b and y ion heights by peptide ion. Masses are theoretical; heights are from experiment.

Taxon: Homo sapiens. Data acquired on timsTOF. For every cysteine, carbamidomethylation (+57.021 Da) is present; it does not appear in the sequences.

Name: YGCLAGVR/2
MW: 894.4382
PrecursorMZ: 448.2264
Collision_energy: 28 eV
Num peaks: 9
221.092 2 b2
274.187 11 y2
331.209 21 y3
381.123 2 b3
402.246 75 y4
515.330 67 y5
622.265 8 b6
675.361 56 y6
732.382 100 y7

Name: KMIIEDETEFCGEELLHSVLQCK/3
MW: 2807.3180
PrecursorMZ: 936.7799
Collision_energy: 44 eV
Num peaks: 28
307.143 48 y2
373.227 28 b3
435.202 57 y3
436.226 100 y7^2+
486.311 62 b4
492.768 51 y8^2+
548.286 90 y4
549.310 78 y9^2+
613.832 95 y10^2+
615.353 34 b5
618.794 58 b10^2+
647.354 50 y5
730.380 49 b6
734.387 58 y6
786.879 69 y13^2+
871.445 43 y7
975.458 78 y16^2+
984.530 53 y8
1037.977 29 b17^2+
1039.980 45 y17^2+
1081.493 49 b18^2+
1089.513 14 b9
1097.614 31 y9
1162.015 33 y19^2+
1226.656 36 y10
1251.598 43 b21^2+
1396.612 37 b11
1412.720 35 y12

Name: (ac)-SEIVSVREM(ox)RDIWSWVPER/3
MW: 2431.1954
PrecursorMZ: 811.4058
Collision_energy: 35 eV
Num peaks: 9
594.296 100 y9^2+
737.372 46 b12^2+
813.446 75 b7
888.436 36 y13^2+
937.970 52 y14^2+
959.473 61 y7
1016.501 97 b16^2+
1031.020 36 y16^2+
1065.028 96 b17^2+

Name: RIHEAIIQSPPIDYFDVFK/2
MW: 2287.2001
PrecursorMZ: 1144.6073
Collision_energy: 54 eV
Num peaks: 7
607.331 35 b5
720.415 24 b6
833.499 32 b7
1048.590 40 b9
1143.572 57 y9
1145.643 86 b10
1240.625 100 y10

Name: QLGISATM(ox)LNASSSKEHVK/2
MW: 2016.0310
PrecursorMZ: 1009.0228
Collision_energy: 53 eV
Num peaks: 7
299.171 59 b3
412.255 52 b4
499.287 42 b5
570.325 100 b6
727.410 44 y6
814.442 40 y7
901.474 85 y8

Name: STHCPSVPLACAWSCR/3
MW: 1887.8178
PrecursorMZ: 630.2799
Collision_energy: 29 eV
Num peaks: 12
433.695 59 b8^2+
560.755 51 y9^2+
608.261 54 y4
610.289 33 y10^2+
679.298 45 y5
702.332 100 y12^2+
769.330 33 b7
839.329 55 y6
910.366 30 y7
1023.450 41 y8
1050.504 33 b10
1120.503 37 y9

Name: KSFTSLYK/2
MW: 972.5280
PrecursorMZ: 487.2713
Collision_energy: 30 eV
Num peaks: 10
310.176 38 y2
423.260 33 y3
464.250 100 b4
510.292 70 y4
551.282 47 b5
611.340 46 y5
664.366 49 b6
758.408 35 y6
827.430 45 b7
845.440 57 y7

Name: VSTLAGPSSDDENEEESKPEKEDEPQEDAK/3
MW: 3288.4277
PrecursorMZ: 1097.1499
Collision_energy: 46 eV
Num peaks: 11
401.239 86 b4
472.277 29 b5
529.298 100 b6
659.294 43 y11^2+
800.415 37 b9
1065.969 46 y18^2+
1237.538 33 b23^2+
1245.517 57 y21^2+
1381.076 50 y24^2+
1409.587 49 y25^2+
1414.633 59 y12

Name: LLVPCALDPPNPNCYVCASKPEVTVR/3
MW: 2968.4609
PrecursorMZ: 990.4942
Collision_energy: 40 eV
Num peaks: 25
227.175 82 b2
326.244 39 b3
375.235 18 y3
423.297 35 b4
474.303 41 y4
573.800 41 y10^2+
583.327 37 b5
654.364 37 b6
700.399 44 y6
704.866 35 y12^2+
767.448 43 b7
828.494 36 y7
882.475 55 b8
890.429 73 y15^2+
915.526 22 y8
979.528 22 b9
986.563 14 y9
995.977 24 y17^2+
1044.504 100 y18^2+
1102.017 27 y19^2+
1158.559 44 y20^2+
1190.624 26 b11
1194.078 6 y21^2+
1248.590 29 b22^2+
1322.620 35 y23^2+